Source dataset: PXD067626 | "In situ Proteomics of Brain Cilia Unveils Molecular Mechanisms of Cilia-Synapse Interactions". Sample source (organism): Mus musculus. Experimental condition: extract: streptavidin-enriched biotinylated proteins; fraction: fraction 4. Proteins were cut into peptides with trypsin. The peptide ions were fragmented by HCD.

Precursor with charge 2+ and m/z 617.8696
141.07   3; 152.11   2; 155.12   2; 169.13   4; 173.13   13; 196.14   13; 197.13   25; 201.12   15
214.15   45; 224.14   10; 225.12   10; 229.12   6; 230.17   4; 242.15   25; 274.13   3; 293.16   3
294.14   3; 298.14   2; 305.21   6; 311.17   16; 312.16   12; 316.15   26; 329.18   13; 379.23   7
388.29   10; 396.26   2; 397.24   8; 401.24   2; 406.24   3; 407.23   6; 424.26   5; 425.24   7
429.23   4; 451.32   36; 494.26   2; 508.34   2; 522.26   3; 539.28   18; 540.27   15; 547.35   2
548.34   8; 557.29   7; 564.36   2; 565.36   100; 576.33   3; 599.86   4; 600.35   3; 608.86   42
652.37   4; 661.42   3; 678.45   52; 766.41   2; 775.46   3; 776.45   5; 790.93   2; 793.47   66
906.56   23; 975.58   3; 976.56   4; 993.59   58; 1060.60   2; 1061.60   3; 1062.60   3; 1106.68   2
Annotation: 451.32 -> y1, 565.36 -> y2, 678.45 -> y3, 793.47 -> y4, 397.24 -> y4^2+, 906.56 -> y5, 993.59 -> y6, 1106.68 -> y7, 242.15 -> b2, 329.18 -> b3, 557.29 -> b5, 547.35 -> y2-H2O, 548.34 -> y2-NH3, 661.42 -> y3-NH3, 775.46 -> y4-H2O, 776.45 -> y4-NH3, 975.58 -> y6-H2O, 976.56 -> y6-NH3, 224.14 -> b2-H2O, 225.12 -> b2-NH3, 311.17 -> b3-H2O, 312.16 -> b3-NH3, 424.26 -> b4-H2O, 425.24 -> b4-NH3, 539.28 -> b5-H2O, 540.27 -> b5-NH3, 652.37 -> b6-H2O, 766.41 -> b7-H2O, 214.15 -> a2, 608.86 -> precursor-H2O^2+, 173.13 -> LS-CO internal, 201.12 -> LS internal, 229.12 -> LD internal, 298.14 -> SLD-H2O internal, 316.15 -> SLD internal, 429.23 -> LSLD internal, 305.21 -> whole tag
Best candidate: QLSLDINK(+304.21), probability 99%
Mass error: -0.6 ppm
Share of listed intensity explained: 85%
Bonds covered: 7 of 7
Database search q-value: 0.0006